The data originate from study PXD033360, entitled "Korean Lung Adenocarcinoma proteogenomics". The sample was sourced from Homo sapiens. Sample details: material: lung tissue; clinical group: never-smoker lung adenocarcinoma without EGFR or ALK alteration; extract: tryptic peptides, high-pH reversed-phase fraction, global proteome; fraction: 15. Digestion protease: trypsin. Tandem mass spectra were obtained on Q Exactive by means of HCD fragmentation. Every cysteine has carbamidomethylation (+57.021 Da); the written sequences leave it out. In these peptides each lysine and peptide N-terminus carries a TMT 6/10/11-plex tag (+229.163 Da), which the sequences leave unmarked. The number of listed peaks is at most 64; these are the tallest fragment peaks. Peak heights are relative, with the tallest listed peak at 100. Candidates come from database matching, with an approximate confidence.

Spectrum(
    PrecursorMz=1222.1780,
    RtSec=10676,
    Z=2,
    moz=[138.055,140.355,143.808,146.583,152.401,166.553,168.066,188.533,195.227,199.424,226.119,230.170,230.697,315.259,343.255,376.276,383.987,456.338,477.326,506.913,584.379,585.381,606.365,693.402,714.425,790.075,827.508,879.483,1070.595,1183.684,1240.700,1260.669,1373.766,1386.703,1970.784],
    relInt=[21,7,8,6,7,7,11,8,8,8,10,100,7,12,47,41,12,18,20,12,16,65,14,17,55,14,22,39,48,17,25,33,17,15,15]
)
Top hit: IIEELQDLGPQVWSETK
Probability correct: 99%
Lower-ranked matches: nothing close
Modifications: only the fixed ones; Theoretical neutral mass: 2442.3412 Da; Share of listed intensity explained: 77%; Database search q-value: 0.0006; Protein: Protein OS-9 (OS9, Q13438); Protein's organism: Homo sapiens; Order not fixed by the main ion series: Q6-D7, P10-V12
Fragment matches:
- 226.119: PQ internal
- 230.170: cleaved tag
- 315.259: a1
- 343.255: b1
- 376.276: y1
- 456.338: b2
- 477.326: y2
- 585.381: b3
- 606.365: y3
- 693.402: y4
- 714.425: b4
- 827.508: b5
- 879.483: y5
- 1070.595: b7
- 1183.684: b8
- 1240.700: b9
- 1260.669: y9
- 1373.766: y10